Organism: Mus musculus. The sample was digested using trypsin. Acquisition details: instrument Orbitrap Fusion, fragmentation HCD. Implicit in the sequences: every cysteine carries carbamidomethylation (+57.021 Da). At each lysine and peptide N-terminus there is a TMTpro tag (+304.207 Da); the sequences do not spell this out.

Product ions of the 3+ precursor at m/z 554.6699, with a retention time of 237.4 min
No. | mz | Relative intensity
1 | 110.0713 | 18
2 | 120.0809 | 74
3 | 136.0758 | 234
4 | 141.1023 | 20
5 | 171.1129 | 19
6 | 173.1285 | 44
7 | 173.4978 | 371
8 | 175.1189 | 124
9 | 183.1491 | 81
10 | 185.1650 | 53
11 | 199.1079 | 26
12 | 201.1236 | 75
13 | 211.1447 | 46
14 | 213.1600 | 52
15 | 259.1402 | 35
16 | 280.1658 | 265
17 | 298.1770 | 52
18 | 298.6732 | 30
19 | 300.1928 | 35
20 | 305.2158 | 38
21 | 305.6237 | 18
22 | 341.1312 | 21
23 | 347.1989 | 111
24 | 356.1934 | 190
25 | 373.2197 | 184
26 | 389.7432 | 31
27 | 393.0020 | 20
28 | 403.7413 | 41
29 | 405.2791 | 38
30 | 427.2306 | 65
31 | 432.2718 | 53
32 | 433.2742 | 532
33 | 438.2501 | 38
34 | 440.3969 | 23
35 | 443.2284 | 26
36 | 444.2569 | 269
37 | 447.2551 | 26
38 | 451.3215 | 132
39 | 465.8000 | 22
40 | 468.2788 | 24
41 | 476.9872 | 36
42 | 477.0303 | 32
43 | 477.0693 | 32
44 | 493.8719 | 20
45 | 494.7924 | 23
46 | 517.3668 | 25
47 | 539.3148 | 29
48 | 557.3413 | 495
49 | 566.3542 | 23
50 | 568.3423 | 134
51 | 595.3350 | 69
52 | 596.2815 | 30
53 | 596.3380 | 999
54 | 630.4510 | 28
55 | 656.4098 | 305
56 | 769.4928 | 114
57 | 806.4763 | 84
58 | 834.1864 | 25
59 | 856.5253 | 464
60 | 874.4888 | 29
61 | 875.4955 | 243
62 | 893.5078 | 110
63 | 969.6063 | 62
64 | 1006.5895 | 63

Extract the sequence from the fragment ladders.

With m/z 554.6699 and charge 3+, the precursor has a neutral mass of 1660.988 Da.

The y-ion series, read from the C-terminus, with a start of 19.018 (water plus a proton):
y1 175.1189: +156.1011 = R
y3 373.2197: +198.1008 = maybe P + T; order not shown
y4 444.2569: +71.0372 = A
y5 557.3413: +113.0844 = L/I
y6 656.4098: +99.0685 = V
y7 769.4928: +113.0830 = L/I
y8 856.5253: +87.0325 = S
y9 969.6063: +113.0810 = L/I
From the last y ion to the intact peptide (MH+): 692.39 = a gap (residues unknown)

b series, N-terminal end first, starting from the mass of a proton (1.007):
b1 433.2742: +432.2669 = Q with the terminal +304.21
b2 596.3380: +163.0638 = Y
b4 806.4763: +210.1383 = maybe L/I + P; order not shown
b5 893.5078: +87.0315 = S
b6 1006.5895: +113.0817 = L/I

Between the cleavages of b 596.3380 and y 969.6063, by the precursor mass: 97.06 = P

Sequence with mass gaps: QYPLSLVLA<198.1008>R. L stands for leucine or isoleucine, which have the same mass.

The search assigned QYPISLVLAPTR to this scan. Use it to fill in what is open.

Gap 198.1008 -> PT (198.100)
Whole peptide: calculated 1660.984 Da, measured 1660.988.

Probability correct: 99%
Fragment ions: 175.1189 y1 | 373.2197 y3 | 444.2569 y4 | 557.3413 y5 | 656.4098 y6 | 769.4928 y7 | 856.5253 y8 | 969.6063 y9 | 433.2742 b1 | 596.3380 b2 | 806.4763 b4 | 893.5078 b5 | 1006.5895 b6 | 259.1402 y2-NH3 | 356.1934 y3-NH3 | 427.2306 y4-NH3 | 875.4955 b5-H2O | 405.2791 a1 | 568.3423 a2 | 171.1129 int. PT-CO | 173.1285 int. IS-CO | 183.1491 int. PI-CO | 185.1650 int. LV-CO | 199.1079 int. PT | 201.1236 int. IS | 211.1447 int. PI | 213.1600 int. LV | 280.1658 int. PIS-H2O | 298.1770 int. PIS | 300.1928 int. SLV | 136.0758 imm. Y | 305.2158 intact tag